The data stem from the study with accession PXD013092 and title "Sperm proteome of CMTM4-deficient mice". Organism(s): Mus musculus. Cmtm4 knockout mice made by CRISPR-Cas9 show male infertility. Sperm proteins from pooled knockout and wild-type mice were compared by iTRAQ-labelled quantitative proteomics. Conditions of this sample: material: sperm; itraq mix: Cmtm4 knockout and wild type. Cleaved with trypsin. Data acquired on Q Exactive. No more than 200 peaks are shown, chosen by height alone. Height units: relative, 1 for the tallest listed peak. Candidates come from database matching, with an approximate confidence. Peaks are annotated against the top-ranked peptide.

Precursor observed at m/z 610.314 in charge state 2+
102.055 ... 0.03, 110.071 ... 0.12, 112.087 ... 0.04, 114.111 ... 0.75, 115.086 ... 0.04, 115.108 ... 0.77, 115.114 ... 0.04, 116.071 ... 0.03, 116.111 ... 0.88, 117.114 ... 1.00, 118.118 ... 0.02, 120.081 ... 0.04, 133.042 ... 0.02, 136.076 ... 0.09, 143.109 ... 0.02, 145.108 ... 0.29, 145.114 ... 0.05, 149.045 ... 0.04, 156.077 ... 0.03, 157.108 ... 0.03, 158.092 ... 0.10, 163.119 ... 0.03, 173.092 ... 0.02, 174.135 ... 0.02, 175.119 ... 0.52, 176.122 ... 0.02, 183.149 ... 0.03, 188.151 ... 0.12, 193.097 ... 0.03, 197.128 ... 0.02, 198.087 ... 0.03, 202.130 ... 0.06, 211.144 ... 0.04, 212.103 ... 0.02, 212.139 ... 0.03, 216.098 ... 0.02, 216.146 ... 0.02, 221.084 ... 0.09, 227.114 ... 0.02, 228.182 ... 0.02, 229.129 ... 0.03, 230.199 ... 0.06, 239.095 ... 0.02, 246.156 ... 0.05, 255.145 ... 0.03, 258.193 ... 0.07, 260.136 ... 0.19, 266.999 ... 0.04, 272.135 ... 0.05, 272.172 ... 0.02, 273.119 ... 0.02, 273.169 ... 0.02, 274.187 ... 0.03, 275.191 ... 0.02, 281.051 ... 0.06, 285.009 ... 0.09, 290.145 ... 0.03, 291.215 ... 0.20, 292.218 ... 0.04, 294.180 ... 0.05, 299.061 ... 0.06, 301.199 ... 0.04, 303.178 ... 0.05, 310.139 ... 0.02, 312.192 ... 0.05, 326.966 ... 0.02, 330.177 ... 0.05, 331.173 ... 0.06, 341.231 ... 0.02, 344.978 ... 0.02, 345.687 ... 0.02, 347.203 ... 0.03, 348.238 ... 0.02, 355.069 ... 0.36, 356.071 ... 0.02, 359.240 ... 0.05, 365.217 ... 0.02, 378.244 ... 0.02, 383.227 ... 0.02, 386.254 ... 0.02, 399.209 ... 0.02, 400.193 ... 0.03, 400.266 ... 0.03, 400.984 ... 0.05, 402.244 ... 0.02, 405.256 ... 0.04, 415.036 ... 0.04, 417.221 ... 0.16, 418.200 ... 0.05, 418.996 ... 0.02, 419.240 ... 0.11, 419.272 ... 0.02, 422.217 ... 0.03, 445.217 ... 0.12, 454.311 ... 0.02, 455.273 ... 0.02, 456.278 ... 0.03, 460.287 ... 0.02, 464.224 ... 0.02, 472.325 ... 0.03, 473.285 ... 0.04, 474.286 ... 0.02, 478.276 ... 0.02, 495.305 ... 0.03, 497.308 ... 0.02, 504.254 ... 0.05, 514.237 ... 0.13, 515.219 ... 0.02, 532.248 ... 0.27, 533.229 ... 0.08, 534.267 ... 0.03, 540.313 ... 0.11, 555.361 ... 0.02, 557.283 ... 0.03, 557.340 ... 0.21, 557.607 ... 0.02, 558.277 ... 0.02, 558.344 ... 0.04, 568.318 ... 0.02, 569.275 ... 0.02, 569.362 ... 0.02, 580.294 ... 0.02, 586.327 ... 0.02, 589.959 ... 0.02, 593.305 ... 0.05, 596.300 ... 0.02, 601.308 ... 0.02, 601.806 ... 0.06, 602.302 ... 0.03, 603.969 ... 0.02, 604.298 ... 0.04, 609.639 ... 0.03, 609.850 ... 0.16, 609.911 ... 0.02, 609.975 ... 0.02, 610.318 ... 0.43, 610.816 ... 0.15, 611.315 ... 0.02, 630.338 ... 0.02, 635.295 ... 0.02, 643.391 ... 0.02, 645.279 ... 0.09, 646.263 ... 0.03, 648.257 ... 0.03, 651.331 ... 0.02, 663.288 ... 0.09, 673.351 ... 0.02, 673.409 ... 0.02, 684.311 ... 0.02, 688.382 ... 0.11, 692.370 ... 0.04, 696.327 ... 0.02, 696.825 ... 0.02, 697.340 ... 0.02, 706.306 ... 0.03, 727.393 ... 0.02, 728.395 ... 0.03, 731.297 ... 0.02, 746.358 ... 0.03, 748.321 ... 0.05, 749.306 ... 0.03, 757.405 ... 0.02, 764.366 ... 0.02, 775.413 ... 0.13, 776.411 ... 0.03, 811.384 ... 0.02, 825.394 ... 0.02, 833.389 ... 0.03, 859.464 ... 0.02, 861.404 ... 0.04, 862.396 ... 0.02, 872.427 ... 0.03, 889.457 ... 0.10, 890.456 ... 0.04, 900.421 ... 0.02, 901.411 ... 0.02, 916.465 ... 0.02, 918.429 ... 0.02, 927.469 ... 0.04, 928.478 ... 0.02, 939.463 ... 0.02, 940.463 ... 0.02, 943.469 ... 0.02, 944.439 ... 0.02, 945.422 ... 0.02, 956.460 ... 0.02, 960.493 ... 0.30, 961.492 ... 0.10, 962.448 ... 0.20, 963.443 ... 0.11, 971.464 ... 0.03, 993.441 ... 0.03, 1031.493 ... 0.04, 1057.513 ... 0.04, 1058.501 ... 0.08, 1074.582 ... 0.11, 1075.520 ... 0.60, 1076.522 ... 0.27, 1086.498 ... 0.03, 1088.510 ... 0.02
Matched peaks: imm(R-NH3) = 112.087, reporter ion = 114.111, reporter ion = 115.108, reporter ion = 115.114, reporter ion = 116.111, reporter ion = 117.114, reporter ion 13C = 118.118, intact tag = 145.108, y1-H2O+ = 157.108, y1-NH3+ = 158.092, y1+ = 175.119, y1+ 13C = 176.122, y2-NH3+ = 229.129, y2+ = 246.156, b1+ = 260.136, ANS internal = 273.119, PLT-H2O internal = 294.180, a2+ = 303.178, PLT internal = 312.192, y3-NH3+ = 330.177, b2+ = 331.173, y3+ = 347.203, PLTA internal = 383.227, a3+ = 417.221, b3+ = 445.217, y4+ = 460.287, a4+ = 504.254, b4-H2O+ = 514.237, b4-NH3+ = 515.219, b4+ = 532.248, y5-NH3+ = 540.313, y5+ = 557.340, y5+ 13C = 558.344, prec-H2O++ = 601.308, prec-NH3++ = 601.806, prec-NH3++ 13C = 602.302, prec++ = 610.318, prec++ 13C = 610.816, prec++ 13C2 = 611.315, a5+ = 635.295, b5-H2O+ = 645.279, b5-NH3+ = 646.263, b5+ = 663.288, y6+ = 688.382, y7-H2O+ = 757.405, y7+ = 775.413, y7+ 13C = 776.411, y8-NH3+ = 872.427, y8+ = 889.457, y8+ 13C = 890.456, y9-NH3+ = 943.469, b8-H2O+ = 956.460, y9+ = 960.493, y9+ 13C = 961.492
Peptide candidates:
1. (+144.10)-DANSMPLTAR (confidence 0.99)
Modifications: an iTRAQ 4-plex tag on the N-terminus
Backbone bonds with an ion: 9 of 9
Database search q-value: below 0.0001
Protein match: Peroxiredoxin-6 (Prdx6b, Q8BG37)